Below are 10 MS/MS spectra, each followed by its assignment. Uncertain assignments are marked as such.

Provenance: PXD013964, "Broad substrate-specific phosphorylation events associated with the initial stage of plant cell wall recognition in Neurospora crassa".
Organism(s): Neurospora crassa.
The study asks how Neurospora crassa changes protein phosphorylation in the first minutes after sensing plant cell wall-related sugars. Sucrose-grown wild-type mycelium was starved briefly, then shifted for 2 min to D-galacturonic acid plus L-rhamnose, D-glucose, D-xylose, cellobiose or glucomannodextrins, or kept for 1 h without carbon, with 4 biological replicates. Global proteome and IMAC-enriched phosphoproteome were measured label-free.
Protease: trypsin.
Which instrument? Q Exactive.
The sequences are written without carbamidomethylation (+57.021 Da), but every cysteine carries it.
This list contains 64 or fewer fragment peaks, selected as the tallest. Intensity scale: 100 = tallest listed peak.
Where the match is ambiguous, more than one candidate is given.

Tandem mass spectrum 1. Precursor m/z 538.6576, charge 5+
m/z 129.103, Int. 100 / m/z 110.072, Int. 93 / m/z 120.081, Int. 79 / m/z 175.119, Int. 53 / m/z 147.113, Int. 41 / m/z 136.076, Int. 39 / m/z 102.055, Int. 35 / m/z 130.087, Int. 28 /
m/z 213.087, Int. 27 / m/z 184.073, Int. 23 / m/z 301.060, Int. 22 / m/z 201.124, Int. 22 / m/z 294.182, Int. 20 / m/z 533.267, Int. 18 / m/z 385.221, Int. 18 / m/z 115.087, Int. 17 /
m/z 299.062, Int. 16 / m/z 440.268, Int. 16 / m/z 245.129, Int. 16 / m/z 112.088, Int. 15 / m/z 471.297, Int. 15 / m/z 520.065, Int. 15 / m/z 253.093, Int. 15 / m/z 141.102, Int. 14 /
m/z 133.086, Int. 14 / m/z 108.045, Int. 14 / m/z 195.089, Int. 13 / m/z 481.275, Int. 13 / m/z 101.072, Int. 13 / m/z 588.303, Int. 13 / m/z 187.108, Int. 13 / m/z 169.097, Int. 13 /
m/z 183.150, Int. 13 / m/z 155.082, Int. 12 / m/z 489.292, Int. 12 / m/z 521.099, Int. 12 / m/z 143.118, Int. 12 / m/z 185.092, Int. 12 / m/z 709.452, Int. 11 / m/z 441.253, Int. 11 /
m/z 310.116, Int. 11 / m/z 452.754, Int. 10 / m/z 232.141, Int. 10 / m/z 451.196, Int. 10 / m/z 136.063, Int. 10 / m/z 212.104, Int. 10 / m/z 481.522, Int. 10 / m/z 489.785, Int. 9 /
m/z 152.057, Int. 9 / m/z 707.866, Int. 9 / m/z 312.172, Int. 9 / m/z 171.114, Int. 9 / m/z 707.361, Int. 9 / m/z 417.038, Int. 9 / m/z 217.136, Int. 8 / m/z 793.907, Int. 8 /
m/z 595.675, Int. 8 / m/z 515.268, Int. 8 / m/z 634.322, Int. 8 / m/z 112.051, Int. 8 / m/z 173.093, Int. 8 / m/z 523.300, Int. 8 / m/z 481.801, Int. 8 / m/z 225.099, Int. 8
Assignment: RIDEHDIARS(ph)PGTVGLEETGSVDR, 85%; else another sequence or form, 15%
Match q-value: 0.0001
Peaks accounted for: 102.055 -> Imm-E; 110.072 -> Imm-H; 112.088 -> Imm-R-NH3; 175.119 -> y1; 385.221 -> b3; 533.267 -> y5; 588.303 -> b10-H3PO4++; 634.322 -> y6; 793.907 -> b15-H3PO4++

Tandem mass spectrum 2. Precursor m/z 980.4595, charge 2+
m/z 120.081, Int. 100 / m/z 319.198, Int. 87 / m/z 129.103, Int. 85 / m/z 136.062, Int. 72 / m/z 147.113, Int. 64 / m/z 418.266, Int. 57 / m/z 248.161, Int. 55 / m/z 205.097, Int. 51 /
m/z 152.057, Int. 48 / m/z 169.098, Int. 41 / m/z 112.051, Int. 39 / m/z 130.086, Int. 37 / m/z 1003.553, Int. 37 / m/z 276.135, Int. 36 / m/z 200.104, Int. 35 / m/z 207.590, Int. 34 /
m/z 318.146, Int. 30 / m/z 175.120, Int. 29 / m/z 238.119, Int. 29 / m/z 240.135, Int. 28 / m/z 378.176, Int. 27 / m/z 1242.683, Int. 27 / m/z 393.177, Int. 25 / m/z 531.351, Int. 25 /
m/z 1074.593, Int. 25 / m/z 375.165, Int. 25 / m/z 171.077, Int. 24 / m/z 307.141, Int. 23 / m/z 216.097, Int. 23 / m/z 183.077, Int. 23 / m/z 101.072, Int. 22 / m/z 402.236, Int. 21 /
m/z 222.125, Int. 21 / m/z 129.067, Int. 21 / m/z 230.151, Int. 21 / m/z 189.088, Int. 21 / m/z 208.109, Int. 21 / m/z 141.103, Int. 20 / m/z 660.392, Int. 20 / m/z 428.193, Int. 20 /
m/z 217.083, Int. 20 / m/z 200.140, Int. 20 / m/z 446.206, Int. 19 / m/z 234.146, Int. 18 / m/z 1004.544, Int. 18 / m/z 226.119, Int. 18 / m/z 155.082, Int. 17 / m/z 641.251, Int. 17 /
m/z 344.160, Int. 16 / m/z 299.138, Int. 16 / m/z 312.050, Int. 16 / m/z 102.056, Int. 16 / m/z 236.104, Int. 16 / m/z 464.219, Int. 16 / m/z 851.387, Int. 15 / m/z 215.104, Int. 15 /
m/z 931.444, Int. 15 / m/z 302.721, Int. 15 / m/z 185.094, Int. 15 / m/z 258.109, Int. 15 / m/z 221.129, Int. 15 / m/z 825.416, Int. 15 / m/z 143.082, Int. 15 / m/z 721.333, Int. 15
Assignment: STFGASS(ph)PAASQQEIVATK, 65%; else STFGAS(ph)SPAASQQEIVATK, 30%
Peaks accounted for, assuming the first: 101.072 -> Imm-Q; 102.056 -> Imm-E; 120.081 -> Imm-F; 129.103 -> y1-H2O; 130.086 -> y1-NH3; 147.113 -> y1; 171.077 -> b2-H2O; 189.088 -> b2; 216.097 -> GAS internal; 230.151 -> y2-H2O; 240.135 -> PAA internal; 248.161 -> y2; 276.135 -> FGA internal; 318.146 -> b3-H2O; 319.198 -> y3; 344.160 -> SQQ internal; 375.165 -> b4-H2O; 393.177 -> b4; 418.266 -> y4; 446.206 -> b5-H2O; 464.219 -> b5; 531.351 -> y5; 660.392 -> y6; 1003.553 -> y9; 1074.593 -> y10; 1242.683 -> y12

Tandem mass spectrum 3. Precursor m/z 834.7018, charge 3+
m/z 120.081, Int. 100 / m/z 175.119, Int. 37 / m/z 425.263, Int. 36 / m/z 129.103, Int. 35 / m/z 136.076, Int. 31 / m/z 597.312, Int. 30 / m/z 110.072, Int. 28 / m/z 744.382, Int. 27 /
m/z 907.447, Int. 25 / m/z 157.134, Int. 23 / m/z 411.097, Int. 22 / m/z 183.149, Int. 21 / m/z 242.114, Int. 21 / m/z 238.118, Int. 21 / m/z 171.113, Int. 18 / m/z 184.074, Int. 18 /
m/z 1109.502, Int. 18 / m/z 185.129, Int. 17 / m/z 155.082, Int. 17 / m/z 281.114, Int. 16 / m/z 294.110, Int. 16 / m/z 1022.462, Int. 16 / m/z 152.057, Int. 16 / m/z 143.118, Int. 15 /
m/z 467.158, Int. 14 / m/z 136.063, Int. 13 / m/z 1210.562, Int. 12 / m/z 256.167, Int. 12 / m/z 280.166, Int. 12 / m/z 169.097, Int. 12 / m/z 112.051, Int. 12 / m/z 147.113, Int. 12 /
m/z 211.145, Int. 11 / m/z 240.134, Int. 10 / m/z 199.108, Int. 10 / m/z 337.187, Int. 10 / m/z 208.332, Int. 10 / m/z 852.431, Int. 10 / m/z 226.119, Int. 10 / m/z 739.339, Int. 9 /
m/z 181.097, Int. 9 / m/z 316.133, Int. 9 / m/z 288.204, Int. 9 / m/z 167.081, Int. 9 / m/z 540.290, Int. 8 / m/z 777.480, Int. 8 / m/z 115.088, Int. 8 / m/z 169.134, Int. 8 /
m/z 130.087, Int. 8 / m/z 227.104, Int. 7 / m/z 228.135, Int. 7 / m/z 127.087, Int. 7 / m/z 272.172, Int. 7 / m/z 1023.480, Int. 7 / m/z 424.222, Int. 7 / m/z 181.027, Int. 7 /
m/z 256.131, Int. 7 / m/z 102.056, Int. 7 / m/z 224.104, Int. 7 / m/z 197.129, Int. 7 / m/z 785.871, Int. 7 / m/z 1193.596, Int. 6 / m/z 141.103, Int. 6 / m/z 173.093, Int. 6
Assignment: SGPLS(ph)PAM(ox)LSGPTTSDYFGDHIR, 75%; else SGPLSPAM(ox)LS(ph)GPTTSDYFGDHIR, 10%; else SGPLSPAM(ox)LSGPT(ph)TSDYFGDHIR, 5%
Peaks accounted for, assuming the first: 110.072 -> Imm-H; 120.081 -> Imm-F; 127.087 -> GP-CO internal; 136.076 -> Imm-Y; 141.103 -> PA-CO internal; 155.082 -> GP internal; 169.097 -> PA internal; 171.113 -> PT-CO internal; 175.119 -> y1; 181.097 -> PT-H2O internal; 183.149 -> PL-CO internal; 199.108 -> PT internal; 211.145 -> PL internal; 224.104 -> b3-H2O; 238.118 -> GPT-H2O internal; 242.114 -> b3; 256.131 -> GPT internal; 288.204 -> y2; 316.133 -> PAM(ox) internal; 337.187 -> b4-H2O; 424.222 -> b5-H3PO4; 425.263 -> y3; 540.290 -> y4; 597.312 -> y5; 739.339 -> b8-H3PO4; 744.382 -> y6; 852.431 -> b9-H3PO4; 907.447 -> y7; 1022.462 -> y8; 1109.502 -> y9; 1210.562 -> y10

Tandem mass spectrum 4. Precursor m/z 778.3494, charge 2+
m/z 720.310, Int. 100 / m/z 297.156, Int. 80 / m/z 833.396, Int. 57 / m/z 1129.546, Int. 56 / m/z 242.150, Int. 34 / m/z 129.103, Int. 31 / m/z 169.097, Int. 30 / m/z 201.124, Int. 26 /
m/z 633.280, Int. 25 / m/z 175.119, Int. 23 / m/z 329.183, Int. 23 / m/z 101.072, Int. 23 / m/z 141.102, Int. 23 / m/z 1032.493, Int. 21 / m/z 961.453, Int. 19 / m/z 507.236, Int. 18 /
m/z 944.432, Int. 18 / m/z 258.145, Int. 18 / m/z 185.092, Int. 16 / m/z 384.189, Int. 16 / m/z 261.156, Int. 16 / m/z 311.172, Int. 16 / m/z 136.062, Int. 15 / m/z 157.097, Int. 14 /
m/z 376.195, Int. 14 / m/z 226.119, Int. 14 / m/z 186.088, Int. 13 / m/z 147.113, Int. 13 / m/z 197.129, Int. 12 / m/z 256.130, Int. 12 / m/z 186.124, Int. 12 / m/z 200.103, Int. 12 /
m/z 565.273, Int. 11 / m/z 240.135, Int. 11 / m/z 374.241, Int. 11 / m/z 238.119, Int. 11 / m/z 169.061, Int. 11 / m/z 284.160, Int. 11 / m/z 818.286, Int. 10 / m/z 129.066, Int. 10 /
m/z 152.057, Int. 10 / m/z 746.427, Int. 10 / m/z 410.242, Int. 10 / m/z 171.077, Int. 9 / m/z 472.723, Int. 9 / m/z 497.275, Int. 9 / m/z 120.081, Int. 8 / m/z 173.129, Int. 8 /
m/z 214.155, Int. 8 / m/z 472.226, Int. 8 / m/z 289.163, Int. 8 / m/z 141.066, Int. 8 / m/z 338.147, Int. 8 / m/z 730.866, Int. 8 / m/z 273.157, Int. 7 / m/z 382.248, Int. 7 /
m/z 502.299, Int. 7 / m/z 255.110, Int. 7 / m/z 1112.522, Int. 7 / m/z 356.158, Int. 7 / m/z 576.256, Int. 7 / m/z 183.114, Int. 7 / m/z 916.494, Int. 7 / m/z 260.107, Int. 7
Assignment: AGLSPAQISGS(ph)MSNR, 95%
Peaks accounted for: 101.072 -> a2; 129.066 -> b2; 141.102 -> PA-CO internal; 157.097 -> SP-CO internal; 169.097 -> PA internal; 173.129 -> LS-CO internal; 175.119 -> y1; 183.114 -> LS-H2O internal; 185.092 -> SP internal; 200.103 -> AQ internal; 201.124 -> LS internal; 214.155 -> a3; 238.119 -> SPA-H2O internal; 240.135 -> GLS-H2O internal; 242.150 -> b3; 256.130 -> SPA internal; 258.145 -> GLS internal; 289.163 -> y2; 297.156 -> PAQ internal; 311.172 -> b4-H2O; 329.183 -> b4; 376.195 -> y3; 384.189 -> SPAQ internal; 410.242 -> PAQI internal; 497.275 -> b6; 507.236 -> y4; 565.273 -> y11-H3PO4++; 576.256 -> y5-H3PO4; 633.280 -> y6-H3PO4; 720.310 -> y7-H3PO4; 818.286 -> y7; 833.396 -> y8-H3PO4; 961.453 -> y9-H3PO4; 1032.493 -> y10-H3PO4; 1129.546 -> y11-H3PO4

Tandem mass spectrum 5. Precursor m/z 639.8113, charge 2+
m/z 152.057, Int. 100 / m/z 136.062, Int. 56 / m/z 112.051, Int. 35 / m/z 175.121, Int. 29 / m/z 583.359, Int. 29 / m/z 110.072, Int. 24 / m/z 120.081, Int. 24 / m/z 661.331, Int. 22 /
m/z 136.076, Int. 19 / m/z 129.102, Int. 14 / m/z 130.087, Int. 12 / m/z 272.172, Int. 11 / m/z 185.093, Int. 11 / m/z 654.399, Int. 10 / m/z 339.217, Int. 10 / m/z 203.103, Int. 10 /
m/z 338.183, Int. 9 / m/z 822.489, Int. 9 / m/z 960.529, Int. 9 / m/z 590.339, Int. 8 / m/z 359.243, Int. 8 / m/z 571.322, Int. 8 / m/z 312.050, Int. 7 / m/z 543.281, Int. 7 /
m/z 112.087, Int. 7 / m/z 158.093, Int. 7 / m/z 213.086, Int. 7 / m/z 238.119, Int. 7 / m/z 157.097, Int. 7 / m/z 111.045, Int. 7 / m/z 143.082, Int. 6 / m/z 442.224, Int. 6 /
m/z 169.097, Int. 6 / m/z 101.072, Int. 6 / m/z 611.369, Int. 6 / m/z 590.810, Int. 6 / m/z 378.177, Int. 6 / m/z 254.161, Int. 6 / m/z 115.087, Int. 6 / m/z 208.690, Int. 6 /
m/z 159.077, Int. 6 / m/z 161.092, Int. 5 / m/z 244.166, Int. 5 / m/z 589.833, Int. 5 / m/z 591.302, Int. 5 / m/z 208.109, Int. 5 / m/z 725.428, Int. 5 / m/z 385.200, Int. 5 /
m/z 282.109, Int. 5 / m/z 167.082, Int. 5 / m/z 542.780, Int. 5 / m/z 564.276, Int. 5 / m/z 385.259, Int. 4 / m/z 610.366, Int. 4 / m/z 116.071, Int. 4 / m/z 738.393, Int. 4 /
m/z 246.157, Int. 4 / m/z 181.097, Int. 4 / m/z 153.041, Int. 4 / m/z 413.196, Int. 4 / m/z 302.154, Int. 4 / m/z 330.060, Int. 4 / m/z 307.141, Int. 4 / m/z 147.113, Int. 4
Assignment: TTSS(ph)PAAPTPLR, 75%; else TTS(ph)SPAAPTPLR, 20%
Peaks accounted for, assuming the first: 112.087 -> Imm-R-NH3; 158.093 -> y1-NH3; 175.121 -> y1; 185.093 -> b2-H2O; 203.103 -> b2; 385.259 -> y3; 583.359 -> y5; 654.399 -> y6; 725.428 -> y7; 822.489 -> y8

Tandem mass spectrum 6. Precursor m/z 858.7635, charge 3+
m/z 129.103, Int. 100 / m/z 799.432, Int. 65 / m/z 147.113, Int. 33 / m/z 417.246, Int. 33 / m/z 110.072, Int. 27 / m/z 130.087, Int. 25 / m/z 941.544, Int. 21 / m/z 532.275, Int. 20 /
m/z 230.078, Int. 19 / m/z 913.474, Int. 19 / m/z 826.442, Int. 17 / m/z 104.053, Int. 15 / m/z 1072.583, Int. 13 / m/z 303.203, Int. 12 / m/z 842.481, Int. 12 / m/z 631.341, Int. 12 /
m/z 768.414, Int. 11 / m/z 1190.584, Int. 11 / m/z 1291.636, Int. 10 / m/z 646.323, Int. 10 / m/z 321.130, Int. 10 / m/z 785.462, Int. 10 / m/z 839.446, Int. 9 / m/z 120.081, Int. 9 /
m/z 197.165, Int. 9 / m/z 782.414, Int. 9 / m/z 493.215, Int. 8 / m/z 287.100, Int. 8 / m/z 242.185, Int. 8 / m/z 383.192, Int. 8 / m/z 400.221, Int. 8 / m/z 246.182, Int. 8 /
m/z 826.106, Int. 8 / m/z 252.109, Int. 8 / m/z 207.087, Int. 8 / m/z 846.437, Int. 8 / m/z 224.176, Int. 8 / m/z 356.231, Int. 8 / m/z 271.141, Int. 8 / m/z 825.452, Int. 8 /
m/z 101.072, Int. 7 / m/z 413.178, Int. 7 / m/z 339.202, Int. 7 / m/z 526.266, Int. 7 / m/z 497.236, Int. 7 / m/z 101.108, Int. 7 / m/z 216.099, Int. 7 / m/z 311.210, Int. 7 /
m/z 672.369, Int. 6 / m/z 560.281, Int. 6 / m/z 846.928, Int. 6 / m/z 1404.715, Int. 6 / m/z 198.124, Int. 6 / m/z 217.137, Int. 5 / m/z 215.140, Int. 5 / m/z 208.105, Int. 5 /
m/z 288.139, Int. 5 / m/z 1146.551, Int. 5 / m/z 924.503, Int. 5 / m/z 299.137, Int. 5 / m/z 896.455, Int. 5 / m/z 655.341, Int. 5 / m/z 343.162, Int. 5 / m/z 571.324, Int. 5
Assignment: KLNSQTIGVMITAS(ph)HNPAVDNGVK, 95%
Peaks accounted for: 101.072 -> Imm-Q; 101.108 -> a1; 104.053 -> Imm-M; 110.072 -> Imm-H; 129.103 -> y1-H2O; 130.087 -> y1-NH3; 147.113 -> y1; 215.140 -> TI internal; 216.099 -> SQ internal; 224.176 -> b2-H2O; 230.078 -> DN internal; 242.185 -> b2; 246.182 -> y2; 252.109 -> HN internal; 271.141 -> NGV internal; 287.100 -> DNG internal; 288.139 -> GVM internal; 303.203 -> y3; 339.202 -> b3-NH3; 356.231 -> b3; 383.192 -> PAVD internal; 400.221 -> y8++; 417.246 -> y4; 497.236 -> PAVDN internal; 532.275 -> y5; 560.281 -> y11-H3PO4++; 571.324 -> b5; 631.341 -> y6; 646.323 -> y13-H3PO4++; 655.341 -> b6-NH3; 672.369 -> b6; 782.414 -> y8-NH3; 785.462 -> b7; 799.432 -> y8; 825.452 -> b8-NH3; 826.106 -> precursor-H3PO4+++; 826.442 -> precursor-H3PO4+++ isotope; 839.446 -> b16-H3PO4++; 842.481 -> b8; 846.437 -> y17-H3PO4++; 896.455 -> y9-NH3; 913.474 -> y9; 941.544 -> b9; 1072.583 -> b10; 1190.584 -> y12-H3PO4; 1291.636 -> y13-H3PO4; 1404.715 -> y14-H3PO4

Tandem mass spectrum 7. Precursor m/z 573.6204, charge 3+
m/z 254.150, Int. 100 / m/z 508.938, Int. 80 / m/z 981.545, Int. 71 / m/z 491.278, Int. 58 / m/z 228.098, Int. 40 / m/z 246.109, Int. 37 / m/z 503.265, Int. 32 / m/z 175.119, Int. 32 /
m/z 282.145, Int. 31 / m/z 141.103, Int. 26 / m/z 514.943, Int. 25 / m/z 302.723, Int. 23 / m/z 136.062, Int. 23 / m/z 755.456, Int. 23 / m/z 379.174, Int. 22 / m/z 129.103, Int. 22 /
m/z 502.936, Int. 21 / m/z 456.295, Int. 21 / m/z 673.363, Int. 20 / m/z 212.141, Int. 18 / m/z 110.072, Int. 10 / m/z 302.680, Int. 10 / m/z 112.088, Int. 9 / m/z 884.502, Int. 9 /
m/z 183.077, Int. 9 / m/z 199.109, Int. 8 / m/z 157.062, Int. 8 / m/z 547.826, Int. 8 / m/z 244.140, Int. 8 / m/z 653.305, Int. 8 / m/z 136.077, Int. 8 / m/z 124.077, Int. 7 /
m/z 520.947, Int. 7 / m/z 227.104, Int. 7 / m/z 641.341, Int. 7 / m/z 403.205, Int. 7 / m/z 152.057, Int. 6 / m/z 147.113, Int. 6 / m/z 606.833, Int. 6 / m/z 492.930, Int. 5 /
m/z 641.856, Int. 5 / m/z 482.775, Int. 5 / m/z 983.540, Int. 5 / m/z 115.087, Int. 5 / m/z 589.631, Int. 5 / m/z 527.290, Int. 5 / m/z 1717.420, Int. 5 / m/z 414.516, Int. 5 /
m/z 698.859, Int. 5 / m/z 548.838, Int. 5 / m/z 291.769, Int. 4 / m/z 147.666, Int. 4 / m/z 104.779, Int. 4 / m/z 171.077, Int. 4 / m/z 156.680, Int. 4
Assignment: (ac)-AS(ph)VSSALPEGNKPALR, 75%; else (ac)-ASVS(ph)SALPEGNKPALR, 15%; else (ac)-ASVSS(ph)ALPEGNKPALR, 10%
Peaks accounted for, assuming the first: 112.088 -> Imm-R-NH3; 175.119 -> y1; 183.077 -> b2-H3PO4; 228.098 -> SSA-H2O internal; 246.109 -> SSA internal; 282.145 -> b3-H3PO4; 456.295 -> y4; 491.278 -> y9++; 547.826 -> y10++; 755.456 -> y7; 884.502 -> y8; 981.545 -> y9

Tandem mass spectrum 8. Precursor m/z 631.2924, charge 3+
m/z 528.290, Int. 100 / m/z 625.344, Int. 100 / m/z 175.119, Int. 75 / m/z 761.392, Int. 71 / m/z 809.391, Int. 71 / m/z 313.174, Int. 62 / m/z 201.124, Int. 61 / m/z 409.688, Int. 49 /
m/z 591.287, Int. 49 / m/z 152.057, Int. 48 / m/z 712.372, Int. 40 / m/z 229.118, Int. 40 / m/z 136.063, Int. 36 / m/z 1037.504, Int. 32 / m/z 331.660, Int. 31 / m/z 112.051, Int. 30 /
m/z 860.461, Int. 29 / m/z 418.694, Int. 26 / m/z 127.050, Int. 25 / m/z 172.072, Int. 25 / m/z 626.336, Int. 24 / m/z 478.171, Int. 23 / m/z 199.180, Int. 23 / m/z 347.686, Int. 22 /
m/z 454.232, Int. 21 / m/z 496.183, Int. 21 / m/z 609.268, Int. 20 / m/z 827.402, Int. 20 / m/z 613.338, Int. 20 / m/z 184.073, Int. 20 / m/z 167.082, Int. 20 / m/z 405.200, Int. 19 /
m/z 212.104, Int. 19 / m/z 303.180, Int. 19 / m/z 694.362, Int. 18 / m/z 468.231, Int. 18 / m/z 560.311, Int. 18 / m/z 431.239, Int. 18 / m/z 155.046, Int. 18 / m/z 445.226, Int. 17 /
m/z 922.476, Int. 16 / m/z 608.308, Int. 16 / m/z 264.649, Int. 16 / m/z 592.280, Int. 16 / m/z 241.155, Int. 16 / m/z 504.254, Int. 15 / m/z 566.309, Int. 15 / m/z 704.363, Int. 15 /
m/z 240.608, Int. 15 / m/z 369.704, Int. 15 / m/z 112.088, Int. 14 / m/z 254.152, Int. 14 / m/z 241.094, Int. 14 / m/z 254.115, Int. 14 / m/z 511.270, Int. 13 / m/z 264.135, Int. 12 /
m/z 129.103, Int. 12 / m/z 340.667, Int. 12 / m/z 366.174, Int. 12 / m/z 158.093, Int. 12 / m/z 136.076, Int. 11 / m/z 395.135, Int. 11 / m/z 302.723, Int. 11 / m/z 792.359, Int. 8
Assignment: GNGGSGTLIDIDS(ph)PPQQR, 98%
Peaks accounted for: 112.088 -> Imm-R-NH3; 155.046 -> b2-NH3; 158.093 -> y1-NH3; 172.072 -> b2; 175.119 -> y1; 264.649 -> y4++; 303.180 -> y2; 313.174 -> y5++; 347.686 -> y6-H3PO4++; 405.200 -> y7-H3PO4++; 431.239 -> y3; 511.270 -> y4-NH3; 528.290 -> y4; 625.344 -> y5; 694.362 -> y6-H3PO4; 809.391 -> y7-H3PO4; 922.476 -> y8-H3PO4; 1037.504 -> y9-H3PO4

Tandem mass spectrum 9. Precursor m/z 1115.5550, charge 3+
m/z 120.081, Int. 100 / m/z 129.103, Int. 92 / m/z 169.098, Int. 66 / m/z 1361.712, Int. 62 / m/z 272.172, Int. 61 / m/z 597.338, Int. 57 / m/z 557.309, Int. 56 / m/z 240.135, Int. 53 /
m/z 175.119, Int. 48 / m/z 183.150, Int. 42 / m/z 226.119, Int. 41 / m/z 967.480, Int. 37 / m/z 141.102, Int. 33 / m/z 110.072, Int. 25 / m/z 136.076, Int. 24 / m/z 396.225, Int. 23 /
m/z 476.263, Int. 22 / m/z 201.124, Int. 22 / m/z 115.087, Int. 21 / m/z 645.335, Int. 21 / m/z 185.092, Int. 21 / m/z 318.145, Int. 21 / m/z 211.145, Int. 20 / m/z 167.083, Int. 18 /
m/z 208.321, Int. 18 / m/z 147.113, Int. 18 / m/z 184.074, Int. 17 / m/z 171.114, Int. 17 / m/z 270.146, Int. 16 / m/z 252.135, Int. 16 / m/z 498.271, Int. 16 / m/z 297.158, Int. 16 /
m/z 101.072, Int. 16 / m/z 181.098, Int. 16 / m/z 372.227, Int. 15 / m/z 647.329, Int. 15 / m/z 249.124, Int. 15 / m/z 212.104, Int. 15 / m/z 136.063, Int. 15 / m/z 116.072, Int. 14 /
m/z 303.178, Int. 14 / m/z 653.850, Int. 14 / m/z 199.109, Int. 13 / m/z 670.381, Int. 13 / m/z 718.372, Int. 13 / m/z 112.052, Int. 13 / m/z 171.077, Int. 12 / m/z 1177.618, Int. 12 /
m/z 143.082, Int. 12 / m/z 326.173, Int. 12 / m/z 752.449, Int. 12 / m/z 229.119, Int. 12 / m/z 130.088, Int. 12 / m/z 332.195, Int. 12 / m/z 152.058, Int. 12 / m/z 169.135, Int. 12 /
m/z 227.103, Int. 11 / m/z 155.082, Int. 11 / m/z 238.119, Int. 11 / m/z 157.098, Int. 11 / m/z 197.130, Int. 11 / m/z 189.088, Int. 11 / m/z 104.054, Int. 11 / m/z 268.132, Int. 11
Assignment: STFTDDAVVEALKS(ph)PTKIPSPLPASDVPEPR, 70%; else STFTDDAVVEALKSPT(ph)KIPSPLPASDVPEPR, 10%; else another sequence or form, 20%
Peaks accounted for, assuming the first: 120.081 -> Imm-F; 171.077 -> b2-H2O; 175.119 -> y1; 189.088 -> b2; 272.172 -> y2; 318.145 -> b3-H2O; 326.173 -> VPE internal; 498.271 -> y4; 597.338 -> y5; 967.480 -> y9; 1177.618 -> y11; 1361.712 -> y13

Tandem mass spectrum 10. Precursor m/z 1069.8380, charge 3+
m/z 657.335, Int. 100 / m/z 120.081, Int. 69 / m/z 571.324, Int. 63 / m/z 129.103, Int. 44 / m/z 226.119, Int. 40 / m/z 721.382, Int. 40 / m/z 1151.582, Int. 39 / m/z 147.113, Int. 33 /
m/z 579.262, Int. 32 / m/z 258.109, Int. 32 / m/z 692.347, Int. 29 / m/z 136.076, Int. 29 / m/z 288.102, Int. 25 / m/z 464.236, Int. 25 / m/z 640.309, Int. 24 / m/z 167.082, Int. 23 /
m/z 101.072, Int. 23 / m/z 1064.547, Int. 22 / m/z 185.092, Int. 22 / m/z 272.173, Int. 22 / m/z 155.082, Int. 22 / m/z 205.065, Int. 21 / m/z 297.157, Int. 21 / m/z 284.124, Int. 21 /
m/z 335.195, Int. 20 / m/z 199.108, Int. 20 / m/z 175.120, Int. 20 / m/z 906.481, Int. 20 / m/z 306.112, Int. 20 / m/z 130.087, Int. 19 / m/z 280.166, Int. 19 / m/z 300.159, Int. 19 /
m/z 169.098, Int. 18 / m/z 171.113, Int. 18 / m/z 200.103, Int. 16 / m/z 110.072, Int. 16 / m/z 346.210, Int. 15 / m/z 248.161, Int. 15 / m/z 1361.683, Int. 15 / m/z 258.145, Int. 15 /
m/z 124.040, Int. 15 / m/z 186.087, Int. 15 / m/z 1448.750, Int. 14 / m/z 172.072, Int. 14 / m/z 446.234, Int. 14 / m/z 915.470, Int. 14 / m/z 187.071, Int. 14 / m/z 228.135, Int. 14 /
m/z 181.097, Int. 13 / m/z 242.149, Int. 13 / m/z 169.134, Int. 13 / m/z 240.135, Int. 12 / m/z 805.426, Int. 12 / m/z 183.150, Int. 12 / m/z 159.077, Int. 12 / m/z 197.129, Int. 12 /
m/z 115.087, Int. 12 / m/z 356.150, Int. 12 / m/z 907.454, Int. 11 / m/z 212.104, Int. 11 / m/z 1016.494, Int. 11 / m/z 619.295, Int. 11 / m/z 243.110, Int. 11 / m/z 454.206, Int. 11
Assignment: GM(ox)TYTIDALLGQNS(ph)PTPSISGTTLLDESTK, 45%; else GM(ox)TYTIDALLGQNSPT(ph)PSISGTTLLDESTK, 20%; else GM(ox)TYT(ph)IDALLGQNSPTPSISGTTLLDESTK, 15%; else another sequence or form, 20%
Peaks accounted for, assuming the first: 101.072 -> Imm-Q; 129.103 -> y1-H2O; 130.087 -> y1-NH3; 136.076 -> Imm-Y; 147.113 -> y1; 205.065 -> b2; 240.135 -> ISG-H2O internal; 248.161 -> y2; 258.145 -> ISG internal; 288.102 -> b3-H2O; 306.112 -> b3; 335.195 -> y3; 464.236 -> y4; 579.262 -> y5; 692.347 -> y6; 805.426 -> y7; 906.481 -> y8; 915.470 -> y18-H3PO4++; 1064.547 -> y10; 1151.582 -> y11; 1448.750 -> y14